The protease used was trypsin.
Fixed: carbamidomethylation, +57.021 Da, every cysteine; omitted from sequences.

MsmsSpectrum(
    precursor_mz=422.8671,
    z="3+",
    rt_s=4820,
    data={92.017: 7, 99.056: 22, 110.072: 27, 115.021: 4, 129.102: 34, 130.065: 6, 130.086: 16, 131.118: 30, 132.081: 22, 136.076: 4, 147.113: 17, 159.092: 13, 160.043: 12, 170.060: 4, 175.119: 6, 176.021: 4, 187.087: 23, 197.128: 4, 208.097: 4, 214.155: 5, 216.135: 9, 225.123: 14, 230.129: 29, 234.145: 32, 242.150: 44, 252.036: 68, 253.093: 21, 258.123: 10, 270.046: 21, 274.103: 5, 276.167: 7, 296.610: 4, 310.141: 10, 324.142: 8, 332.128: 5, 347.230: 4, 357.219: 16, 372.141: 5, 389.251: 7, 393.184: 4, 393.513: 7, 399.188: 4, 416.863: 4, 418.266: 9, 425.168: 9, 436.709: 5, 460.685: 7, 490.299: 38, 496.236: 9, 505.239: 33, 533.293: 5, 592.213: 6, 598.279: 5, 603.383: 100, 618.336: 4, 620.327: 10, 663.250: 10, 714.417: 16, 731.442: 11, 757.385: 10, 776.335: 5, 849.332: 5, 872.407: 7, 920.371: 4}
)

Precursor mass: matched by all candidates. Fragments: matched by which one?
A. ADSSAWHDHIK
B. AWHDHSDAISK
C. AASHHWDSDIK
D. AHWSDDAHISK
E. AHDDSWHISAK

It's B: AWHDHSDAISK. Count of matched b and y ions: 3 for A, 16 for B, 2 for C, 8 for D and 5 for E.

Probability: 99%
Marked peaks:
ion	m/z
y1-H2O	129.10
y9++	505.24
y2	234.15
a2	230.13
immonium H	110.07
y1	147.11
y1-NH3	130.09
immonium W	159.09
y7	757.39
b2	258.12
y6	620.33
y9-H2O++	496.24
y4	418.27
b7++	425.17
y2-H2O	216.14
b8++	460.69
y8	872.41
y5	533.29
y10++	598.28
y8++	436.71
internal-SDA	274.10
b7	849.33
y10+++	399.19
precursor-H2O+++	416.86
b8	920.37
y3	347.23